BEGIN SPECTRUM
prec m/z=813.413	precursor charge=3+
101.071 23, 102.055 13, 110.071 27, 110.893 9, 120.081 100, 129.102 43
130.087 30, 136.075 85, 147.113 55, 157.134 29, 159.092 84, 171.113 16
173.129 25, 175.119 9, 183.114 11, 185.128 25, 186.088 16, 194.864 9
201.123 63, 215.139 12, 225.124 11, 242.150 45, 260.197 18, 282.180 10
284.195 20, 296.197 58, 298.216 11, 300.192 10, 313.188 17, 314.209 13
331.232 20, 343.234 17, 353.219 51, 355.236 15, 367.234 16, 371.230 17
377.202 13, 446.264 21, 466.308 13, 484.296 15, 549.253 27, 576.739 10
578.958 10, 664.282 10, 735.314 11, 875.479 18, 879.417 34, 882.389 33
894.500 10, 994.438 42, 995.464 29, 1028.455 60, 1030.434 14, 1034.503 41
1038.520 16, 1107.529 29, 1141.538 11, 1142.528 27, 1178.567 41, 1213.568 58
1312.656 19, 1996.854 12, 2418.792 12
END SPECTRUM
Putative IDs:
* LAQAVMYGAEIIAIDGNFDDALK: very strong
Modified residues: none | Intensity explained: 41% | Cleavages seen: 11 of 22 | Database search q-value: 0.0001 | Protein: Threonine synthase (thrC, P04990) | Residues: 115-137 | Taxon: Bacillus subtilis
Explained peaks: 101.071: Q immonium, 102.055: E immonium, 120.081: F immonium, 129.102: y1-H2O, 130.087: y1-NH3, 136.075: Y immonium, 147.113: y1, 157.134: a2, 185.128: b2, 260.197: y2, 313.188: b3, 314.209: y3-NH3, 331.232: y3, 446.264: y4, 879.417: y8, 994.438: y9, 1034.503: b10, 1107.529: y10, 1178.567: y11

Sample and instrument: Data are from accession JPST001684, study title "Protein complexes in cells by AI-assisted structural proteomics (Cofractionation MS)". Sample origin: Bacillus subtilis subsp. subtilis str. 168. The sample: strain: 168. Proteolysis was carried out with trypsin. Instrument for these spectra: Q Exactive.